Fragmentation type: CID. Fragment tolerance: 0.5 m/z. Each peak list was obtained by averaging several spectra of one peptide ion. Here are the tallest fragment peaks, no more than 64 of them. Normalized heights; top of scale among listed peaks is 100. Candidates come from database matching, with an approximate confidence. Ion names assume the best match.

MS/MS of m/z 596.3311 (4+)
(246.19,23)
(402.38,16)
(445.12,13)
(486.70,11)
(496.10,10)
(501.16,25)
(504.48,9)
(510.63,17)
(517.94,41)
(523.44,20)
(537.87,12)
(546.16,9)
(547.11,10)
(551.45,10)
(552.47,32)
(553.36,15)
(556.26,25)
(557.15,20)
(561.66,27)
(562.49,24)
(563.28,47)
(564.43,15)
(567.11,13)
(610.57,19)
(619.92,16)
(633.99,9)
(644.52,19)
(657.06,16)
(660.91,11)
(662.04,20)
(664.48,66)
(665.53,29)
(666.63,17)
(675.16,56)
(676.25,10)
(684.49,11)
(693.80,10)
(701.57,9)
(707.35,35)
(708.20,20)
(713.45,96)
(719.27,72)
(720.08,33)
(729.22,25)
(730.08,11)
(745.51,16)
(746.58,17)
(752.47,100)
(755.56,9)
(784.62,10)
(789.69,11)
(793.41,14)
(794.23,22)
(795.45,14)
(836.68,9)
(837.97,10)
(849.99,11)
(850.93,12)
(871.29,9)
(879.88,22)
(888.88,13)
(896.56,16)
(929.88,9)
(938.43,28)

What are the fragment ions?
246.19 [y2]; 517.94 [y9 2+]; 556.26 [b6]; 675.16 [b13 2+]; 684.49 [b7 or y12-H2O 2+]; 719.27 [y20 3+]; 752.47 [y21 3+]; 793.41 [y14 2+]; 837.97 [b16 2+]; 849.99 [y15 2+]

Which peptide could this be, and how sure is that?
KVGEAAKLEATLHPTQTVFDVK
Confidence in the match: almost certain, 99%
Lower-ranked matches: none

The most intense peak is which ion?
At m/z 752.47: y21 3+, corresponding to the last 21 residues (VGEAAKLEATLHPTQTVFDVK), charge 3+.

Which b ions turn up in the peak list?
b6, b13 and b16.